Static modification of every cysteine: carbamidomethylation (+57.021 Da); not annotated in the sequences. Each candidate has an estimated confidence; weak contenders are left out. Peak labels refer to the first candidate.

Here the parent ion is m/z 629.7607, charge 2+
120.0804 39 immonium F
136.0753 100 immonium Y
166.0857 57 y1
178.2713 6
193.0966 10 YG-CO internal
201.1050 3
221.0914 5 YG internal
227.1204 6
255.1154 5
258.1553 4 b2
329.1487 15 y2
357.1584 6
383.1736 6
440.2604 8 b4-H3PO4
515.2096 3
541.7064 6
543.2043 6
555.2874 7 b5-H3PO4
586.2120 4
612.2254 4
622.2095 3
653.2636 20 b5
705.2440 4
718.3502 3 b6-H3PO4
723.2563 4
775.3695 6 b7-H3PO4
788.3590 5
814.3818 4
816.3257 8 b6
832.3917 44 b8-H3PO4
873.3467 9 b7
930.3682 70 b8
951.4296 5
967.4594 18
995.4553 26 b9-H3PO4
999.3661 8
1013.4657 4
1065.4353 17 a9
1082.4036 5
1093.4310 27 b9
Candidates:
#1 RTS(ph)LDYGGYF - 0.95
Mods: phosphorylation on S3; Neutral mass: 1257.507 Da; Order not fixed by the main ion series: R1-T2, S3-D5

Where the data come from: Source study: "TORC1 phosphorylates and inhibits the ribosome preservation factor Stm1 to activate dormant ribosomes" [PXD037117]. Species in the dataset: Saccharomyces cerevisiae and Homo sapiens. Recorded for this sample: extract: phosphopeptides (Fe(III)-IMAC enrichment). The mass spectrometer used for acquisition was Orbitrap Fusion Lumos.